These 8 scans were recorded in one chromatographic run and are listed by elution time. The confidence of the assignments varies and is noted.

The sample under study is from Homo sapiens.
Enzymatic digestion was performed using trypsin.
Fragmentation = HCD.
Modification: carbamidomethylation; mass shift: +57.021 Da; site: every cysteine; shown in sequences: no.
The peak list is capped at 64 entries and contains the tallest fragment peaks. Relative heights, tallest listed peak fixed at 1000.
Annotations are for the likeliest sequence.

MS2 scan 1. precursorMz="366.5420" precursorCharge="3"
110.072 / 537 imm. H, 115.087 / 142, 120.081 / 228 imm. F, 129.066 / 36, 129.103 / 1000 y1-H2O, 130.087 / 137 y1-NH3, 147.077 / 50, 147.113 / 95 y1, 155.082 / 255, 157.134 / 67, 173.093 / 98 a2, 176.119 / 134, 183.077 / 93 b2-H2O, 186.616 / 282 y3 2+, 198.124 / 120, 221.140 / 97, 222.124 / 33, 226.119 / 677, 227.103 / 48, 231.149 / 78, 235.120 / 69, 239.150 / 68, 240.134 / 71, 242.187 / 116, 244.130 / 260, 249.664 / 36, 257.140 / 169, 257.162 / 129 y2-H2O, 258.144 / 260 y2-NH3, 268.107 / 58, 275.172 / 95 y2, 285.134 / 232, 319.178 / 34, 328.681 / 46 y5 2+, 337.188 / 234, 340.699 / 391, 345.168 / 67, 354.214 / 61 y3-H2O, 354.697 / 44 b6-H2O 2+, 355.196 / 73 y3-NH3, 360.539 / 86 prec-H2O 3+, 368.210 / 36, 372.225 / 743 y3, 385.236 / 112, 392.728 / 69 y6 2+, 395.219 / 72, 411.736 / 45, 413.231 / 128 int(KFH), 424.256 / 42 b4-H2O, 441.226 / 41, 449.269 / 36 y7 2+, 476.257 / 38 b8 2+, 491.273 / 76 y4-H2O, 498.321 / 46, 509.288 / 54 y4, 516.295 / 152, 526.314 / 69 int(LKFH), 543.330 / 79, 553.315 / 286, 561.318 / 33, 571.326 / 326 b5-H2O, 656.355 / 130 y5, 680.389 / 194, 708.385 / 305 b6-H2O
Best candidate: EALKFHPQK [firm]
PTMs: none
Error: +1.1 ppm
Source protein: Beta-1,4-glucuronyltransferase 1 (B4GAT1, O43505)

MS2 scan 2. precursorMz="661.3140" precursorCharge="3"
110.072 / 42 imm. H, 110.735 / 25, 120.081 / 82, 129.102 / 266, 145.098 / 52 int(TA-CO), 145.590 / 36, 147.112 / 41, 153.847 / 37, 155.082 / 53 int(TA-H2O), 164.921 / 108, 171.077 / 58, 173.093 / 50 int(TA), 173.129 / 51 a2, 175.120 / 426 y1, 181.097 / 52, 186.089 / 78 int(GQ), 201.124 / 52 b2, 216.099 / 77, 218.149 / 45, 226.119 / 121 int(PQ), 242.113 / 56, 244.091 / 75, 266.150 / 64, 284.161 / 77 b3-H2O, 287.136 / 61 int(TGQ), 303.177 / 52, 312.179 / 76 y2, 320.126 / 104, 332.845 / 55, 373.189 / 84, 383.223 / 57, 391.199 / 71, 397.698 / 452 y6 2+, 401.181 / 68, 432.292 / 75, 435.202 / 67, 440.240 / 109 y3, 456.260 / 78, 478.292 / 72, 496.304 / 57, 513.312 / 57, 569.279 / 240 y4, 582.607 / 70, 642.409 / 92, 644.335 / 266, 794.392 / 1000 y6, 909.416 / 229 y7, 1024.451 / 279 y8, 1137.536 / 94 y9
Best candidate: LSTAAN(deam)TGQIDDPQEQHR [fair] / LSTAANTGQ(deam)IDDPQEQHR [speculative]
Source protein: Solute carrier family 41 member 3 (SLC41A3, Q96GZ6)

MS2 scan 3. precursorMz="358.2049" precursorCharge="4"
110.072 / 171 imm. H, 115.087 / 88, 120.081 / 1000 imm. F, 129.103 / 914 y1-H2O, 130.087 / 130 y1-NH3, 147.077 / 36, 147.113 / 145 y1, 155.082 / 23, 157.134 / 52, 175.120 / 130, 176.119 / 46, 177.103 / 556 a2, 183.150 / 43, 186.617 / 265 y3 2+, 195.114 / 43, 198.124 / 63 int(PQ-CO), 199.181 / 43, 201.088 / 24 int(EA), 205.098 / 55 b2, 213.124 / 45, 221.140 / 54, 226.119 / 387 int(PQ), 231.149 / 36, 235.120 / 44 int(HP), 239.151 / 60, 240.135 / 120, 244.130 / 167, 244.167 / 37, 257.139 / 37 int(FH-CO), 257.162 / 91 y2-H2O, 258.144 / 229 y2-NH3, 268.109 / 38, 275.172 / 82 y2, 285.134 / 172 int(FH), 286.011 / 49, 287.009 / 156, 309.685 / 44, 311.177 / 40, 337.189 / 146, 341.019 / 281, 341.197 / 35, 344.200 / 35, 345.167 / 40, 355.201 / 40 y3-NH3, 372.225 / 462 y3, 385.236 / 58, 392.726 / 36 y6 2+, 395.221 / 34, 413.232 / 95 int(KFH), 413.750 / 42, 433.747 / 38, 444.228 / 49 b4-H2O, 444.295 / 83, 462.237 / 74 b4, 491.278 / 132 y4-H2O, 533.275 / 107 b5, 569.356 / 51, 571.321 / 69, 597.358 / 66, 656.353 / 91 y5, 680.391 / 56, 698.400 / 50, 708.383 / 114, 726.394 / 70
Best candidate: GFKEALKFHPQK [firm]
PTMs: none
Error: +1.9 ppm
Source protein: Beta-1,4-glucuronyltransferase 1 (B4GAT1, O43505)

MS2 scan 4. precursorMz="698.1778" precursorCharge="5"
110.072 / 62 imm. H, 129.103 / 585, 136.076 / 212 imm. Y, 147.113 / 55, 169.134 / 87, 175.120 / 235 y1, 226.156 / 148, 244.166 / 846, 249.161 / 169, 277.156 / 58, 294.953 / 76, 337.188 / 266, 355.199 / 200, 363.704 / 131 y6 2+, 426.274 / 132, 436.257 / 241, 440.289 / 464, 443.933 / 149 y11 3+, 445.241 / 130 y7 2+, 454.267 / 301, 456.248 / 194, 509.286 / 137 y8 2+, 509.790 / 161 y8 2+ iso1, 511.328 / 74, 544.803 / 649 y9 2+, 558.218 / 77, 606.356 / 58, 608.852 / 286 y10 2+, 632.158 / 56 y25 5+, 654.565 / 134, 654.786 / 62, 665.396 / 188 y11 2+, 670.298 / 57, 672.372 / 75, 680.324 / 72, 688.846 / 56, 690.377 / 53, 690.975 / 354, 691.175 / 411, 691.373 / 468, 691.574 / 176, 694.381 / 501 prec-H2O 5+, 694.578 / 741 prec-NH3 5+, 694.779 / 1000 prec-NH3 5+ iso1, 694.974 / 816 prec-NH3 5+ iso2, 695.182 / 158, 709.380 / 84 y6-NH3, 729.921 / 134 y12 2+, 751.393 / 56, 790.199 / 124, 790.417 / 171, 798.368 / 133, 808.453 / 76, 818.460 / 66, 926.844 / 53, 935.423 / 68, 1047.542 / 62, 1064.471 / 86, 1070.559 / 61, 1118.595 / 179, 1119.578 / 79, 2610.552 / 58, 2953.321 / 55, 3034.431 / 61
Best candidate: EAENQHNKILYRQFKQELKAKYPNSPRR isolated at M+1 [good]
PTMs: none
Source protein: Beta-1,4-glucuronyltransferase 1 (B4GAT1, O43505)

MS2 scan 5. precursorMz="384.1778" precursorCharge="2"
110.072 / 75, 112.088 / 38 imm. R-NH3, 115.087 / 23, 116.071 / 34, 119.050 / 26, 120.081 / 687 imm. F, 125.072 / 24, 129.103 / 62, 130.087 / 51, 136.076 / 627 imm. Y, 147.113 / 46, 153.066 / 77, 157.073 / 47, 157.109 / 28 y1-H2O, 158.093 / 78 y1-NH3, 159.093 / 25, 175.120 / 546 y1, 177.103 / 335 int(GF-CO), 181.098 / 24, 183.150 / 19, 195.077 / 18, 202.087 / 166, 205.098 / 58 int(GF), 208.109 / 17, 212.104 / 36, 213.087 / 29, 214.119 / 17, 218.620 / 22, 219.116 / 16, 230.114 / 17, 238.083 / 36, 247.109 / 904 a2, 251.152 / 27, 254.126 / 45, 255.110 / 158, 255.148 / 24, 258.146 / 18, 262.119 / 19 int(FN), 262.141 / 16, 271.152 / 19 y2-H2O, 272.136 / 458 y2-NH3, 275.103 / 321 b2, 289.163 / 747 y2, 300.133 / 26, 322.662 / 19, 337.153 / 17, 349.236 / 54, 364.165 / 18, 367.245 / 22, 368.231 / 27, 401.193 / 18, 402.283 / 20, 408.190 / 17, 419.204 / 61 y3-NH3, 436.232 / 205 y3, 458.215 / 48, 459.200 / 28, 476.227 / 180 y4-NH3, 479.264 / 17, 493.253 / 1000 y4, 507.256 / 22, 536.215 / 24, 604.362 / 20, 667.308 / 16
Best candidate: (pyro)-QYGFNR [good]
PTMs: cyclisation to pyroglutamate on the N-terminus
Error: +1.6 ppm
Source protein: Beta-1,4-glucuronyltransferase 1 (B4GAT1, O43505)

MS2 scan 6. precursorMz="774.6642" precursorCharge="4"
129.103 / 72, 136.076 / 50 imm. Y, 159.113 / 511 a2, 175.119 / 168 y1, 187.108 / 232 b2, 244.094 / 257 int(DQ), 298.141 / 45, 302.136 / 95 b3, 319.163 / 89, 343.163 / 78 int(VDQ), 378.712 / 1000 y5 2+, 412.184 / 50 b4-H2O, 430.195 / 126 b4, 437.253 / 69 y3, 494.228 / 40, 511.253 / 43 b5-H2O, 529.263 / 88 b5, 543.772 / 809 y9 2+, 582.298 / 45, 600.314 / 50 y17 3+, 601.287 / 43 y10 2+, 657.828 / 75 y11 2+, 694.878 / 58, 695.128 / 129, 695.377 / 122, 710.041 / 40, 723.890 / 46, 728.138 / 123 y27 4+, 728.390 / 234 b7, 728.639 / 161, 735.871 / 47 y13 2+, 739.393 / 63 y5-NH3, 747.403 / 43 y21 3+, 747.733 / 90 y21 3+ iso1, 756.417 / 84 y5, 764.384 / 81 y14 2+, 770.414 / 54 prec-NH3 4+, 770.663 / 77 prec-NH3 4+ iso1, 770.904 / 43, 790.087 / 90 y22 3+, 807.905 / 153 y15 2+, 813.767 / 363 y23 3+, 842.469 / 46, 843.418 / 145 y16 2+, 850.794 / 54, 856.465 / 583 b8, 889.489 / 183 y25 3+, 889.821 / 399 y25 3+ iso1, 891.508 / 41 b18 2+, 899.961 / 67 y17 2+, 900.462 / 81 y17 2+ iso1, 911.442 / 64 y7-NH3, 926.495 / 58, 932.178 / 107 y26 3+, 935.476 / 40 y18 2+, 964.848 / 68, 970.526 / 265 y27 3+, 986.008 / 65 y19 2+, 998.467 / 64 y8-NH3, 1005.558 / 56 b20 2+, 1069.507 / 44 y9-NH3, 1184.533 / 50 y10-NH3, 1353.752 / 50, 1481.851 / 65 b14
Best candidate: SVDQVKAQLRTALASGGVLDASGDYRVYR [firm]
PTMs: none
Error: +3.8 ppm
Source protein: Beta-1,4-glucuronyltransferase 1 (B4GAT1, O43505)

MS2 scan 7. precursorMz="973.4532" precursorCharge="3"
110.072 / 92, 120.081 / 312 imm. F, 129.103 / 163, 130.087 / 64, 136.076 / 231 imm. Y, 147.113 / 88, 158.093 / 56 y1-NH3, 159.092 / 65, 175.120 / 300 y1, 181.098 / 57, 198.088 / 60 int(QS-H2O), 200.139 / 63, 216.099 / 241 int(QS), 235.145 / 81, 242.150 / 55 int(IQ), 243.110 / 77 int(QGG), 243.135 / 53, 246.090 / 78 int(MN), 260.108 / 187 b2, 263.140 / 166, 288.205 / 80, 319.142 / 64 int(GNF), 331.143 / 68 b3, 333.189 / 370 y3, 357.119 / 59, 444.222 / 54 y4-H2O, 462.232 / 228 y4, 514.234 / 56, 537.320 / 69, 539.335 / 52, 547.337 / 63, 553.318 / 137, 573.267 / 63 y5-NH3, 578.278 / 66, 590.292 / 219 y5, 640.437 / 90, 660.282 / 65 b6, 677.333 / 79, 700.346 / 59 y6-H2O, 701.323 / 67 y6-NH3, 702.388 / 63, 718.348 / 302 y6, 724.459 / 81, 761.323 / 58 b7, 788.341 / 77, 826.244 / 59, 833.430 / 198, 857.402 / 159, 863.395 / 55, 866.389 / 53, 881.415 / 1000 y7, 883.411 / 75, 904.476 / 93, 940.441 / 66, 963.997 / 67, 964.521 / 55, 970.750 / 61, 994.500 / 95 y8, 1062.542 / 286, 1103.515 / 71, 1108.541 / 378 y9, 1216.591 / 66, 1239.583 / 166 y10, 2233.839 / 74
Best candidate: MQAQSNTIQGGMIGNFMNIYQQEGTR isolated at M+1 [good]
PTMs: none
Source protein: Kidney mitochondrial carrier protein 1 (SLC25A30, Q5SVS4)

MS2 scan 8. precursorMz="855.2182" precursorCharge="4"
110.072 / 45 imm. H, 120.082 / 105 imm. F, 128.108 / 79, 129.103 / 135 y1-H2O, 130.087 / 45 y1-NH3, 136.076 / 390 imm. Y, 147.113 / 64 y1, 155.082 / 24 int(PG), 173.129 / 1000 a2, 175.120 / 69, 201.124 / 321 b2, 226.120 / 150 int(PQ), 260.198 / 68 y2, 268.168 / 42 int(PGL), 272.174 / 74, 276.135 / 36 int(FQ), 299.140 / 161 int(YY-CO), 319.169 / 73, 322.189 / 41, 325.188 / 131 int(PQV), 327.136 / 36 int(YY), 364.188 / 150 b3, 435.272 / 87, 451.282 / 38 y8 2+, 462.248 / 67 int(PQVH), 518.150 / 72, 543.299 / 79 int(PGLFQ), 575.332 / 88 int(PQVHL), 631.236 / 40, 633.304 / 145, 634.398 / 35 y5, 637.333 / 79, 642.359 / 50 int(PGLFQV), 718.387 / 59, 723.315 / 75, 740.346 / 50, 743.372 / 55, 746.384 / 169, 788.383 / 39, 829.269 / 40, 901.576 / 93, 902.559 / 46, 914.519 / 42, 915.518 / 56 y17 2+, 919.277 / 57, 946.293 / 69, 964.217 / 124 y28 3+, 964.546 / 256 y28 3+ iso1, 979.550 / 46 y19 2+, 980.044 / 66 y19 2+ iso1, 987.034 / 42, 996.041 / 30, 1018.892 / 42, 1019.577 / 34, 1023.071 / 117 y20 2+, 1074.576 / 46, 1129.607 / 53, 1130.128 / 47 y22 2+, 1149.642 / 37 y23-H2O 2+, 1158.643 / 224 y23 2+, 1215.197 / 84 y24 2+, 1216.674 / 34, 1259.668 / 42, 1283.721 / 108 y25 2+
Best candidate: TVYYPQVHLGTISGAGMVRPTSVTPGLFQVLK isolated at M+1 [good]
PTMs: none
Source protein: Solute carrier family 25 member 33 (SLC25A33, Q9BSK2)